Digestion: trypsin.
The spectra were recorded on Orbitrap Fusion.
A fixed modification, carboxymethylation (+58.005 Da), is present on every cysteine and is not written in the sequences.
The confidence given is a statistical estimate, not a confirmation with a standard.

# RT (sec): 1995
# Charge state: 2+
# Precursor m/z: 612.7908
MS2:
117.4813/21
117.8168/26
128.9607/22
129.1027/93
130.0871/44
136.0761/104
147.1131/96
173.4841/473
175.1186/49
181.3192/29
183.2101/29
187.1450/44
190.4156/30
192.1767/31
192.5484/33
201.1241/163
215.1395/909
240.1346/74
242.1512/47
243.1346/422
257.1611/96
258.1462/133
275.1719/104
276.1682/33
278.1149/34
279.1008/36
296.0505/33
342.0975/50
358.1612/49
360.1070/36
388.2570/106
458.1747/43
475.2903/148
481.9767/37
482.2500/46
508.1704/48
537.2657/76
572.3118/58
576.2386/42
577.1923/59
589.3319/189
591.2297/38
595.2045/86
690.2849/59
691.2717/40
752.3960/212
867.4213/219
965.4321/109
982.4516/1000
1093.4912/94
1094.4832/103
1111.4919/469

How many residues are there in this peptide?
Peptide length = 10 residues.

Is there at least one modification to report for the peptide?
No, none.

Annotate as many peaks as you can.
y1	147.1131
y2	275.1719
y3	388.2570
y4	475.2903
y5	589.3319
y6	752.3960
y7	867.4213
y8	982.4516
y9	1111.4919
b2	243.1346
b3	358.1612
y1-H2O	129.1027
y1-NH3	130.0871
y2-H2O	257.1611
y2-NH3	258.1462
y8-NH3	965.4321
y9-H2O	1093.4912
a2	215.1395
int SL	201.1241
int LQ	242.1512
int YN	278.1149
int DY	279.1008
int EDD	360.1070
int DDYN	508.1704
imm Y	136.0761

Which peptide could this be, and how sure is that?
IEDDYNSLQK (confidence 99%)

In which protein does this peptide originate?
Tropomyosin (Q25457), residues 39 to 48; the same sequence is also encoded elsewhere (other genes: 1).

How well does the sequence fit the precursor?
The error is 0.0 ppm relative to the theoretical m/z of 612.7908.

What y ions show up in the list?
y1, y2, y3, y4, y5, y6, y7, y8 and y9.